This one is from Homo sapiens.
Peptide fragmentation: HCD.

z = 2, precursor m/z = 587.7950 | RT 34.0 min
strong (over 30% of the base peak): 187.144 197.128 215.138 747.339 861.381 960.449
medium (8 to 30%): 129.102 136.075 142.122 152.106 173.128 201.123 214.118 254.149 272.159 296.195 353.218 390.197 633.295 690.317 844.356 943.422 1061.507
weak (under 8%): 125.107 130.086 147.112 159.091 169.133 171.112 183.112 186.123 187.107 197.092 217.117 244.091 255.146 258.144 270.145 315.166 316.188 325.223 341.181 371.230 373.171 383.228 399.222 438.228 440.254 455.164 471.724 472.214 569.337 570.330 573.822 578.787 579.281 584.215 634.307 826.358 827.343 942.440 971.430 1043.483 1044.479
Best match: LTVNGGGWNEK [99%]
Theoretical neutral mass: 1173.5778 Da; Precursor mass error: -2.0 ppm; Bond coverage: 7 of 10; Organism: Homo sapiens; Precursor neutral mass: 1173.575 Da; Stretches of unproven order: L1-T2, G7-W8, N9-E10
Fragment assignments: 147.11: y1, 390.20: y3, 633.30: y5, 690.32: y6, 747.34: y7, 861.38: y8, 960.45: y9, 215.14: b2, 129.10: y1-H2O, 130.09: y1-NH3, 258.14: y2-H2O, 373.17: y3-NH3, 844.36: y8-NH3, 942.44: y9-H2O, 943.42: y9-NH3, 471.72: y9-H2O²⁺, 472.21: y9-NH3²⁺, 1043.48: y10-H2O, 1044.48: y10-NH3, 197.13: b2-H2O, 296.20: b3-H2O, 187.14: a2, 578.79: precursor-H2O²⁺, 579.28: precursor-NH3²⁺, 173.13: int. TV-CO, 183.11: int. TV-H2O, 186.12: int. VN-CO, 201.12: int. TV, 214.12: int. VN, 244.09: int. NE, 315.17: int. TVN, 159.09: immonium W